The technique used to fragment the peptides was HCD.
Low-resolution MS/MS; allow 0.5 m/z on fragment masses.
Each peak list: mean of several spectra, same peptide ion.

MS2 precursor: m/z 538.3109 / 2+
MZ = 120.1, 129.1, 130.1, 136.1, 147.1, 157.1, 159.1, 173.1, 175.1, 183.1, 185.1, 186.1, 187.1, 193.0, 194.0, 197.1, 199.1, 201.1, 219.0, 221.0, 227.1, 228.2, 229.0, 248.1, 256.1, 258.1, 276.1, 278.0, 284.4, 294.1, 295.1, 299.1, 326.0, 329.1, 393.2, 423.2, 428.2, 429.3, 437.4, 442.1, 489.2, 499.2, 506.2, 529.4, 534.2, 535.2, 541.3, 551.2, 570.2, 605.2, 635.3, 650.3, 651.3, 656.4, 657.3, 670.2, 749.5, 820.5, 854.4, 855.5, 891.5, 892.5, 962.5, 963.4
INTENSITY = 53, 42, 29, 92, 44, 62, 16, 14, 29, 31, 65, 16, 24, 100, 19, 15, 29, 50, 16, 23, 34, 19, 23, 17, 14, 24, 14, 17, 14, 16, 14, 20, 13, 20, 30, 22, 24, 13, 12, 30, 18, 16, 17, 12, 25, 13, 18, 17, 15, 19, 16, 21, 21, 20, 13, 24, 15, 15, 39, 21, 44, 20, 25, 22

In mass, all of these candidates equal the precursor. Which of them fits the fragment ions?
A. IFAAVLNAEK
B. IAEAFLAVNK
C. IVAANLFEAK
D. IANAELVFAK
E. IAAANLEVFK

The answer is E. How many b and y ions match? 3 for A, 4 for B, 3 for C, 6 for D and 10 for E.

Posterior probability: 99%
Fragment assignments: b2 (185.1) | a2 (157.1) | immonium F (120.1) | y1 (147.1) | y8 (891.5) | y1-H2O (129.1) | y3 (393.2) | y9 (962.5) | b5-H2O (423.2) | a4 (299.1) | y8 13C (892.5) | y5 (635.3) | y2 (294.1) | y6 (749.5) | y7 (820.5) | y2-H2O (276.1) | b3 (256.1) | precursor-H2O^2 (529.4)